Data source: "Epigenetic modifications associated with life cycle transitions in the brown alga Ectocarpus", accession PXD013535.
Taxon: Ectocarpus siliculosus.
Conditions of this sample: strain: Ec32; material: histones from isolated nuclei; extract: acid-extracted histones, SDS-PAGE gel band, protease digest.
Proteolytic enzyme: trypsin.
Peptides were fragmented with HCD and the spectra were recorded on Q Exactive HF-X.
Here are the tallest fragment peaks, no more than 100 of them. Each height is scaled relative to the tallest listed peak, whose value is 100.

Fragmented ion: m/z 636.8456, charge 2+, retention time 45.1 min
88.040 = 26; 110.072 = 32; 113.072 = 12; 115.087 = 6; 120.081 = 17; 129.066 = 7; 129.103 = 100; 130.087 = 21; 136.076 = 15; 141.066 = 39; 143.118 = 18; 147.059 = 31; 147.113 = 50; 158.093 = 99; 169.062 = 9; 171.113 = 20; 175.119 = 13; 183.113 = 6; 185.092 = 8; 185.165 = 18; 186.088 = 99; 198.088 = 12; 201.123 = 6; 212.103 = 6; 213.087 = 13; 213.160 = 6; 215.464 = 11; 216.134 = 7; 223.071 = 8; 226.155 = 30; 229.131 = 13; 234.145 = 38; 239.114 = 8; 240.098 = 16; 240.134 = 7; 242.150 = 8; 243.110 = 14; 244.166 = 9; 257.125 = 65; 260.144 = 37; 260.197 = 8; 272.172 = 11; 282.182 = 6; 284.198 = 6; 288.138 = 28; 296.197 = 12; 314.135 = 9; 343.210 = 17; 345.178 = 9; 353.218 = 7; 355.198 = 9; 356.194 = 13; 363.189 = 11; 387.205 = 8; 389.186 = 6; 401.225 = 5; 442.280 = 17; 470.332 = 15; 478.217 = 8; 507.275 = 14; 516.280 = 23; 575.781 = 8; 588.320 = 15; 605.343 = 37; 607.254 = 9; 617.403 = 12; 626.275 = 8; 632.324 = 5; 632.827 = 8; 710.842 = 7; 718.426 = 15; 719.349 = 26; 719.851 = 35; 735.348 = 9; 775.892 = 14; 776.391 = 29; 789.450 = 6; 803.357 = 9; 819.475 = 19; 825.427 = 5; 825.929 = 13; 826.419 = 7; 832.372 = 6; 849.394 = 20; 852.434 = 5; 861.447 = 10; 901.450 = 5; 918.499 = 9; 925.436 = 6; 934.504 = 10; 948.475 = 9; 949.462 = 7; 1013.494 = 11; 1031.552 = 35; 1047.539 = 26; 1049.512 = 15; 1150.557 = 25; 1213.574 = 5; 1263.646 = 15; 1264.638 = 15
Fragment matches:
mz,ion
147.113,y1
260.197,y2
470.332,y4
617.403,y5
789.450,y7
918.499,y8
1047.539,y9
588.320,y10^2
226.155,b2
355.198,b3
803.357,b7
1013.494,b9
129.103,y1-H2O
130.087,y1-NH3
88.040,immonium D
120.081,immonium F
Candidates, best first:
* PKEEGDFPLIK (fairly confident)
Modified residues: none | Error: +0.4 ppm | Intensity explained: 21% | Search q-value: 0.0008 | Organism: Ectocarpus siliculosus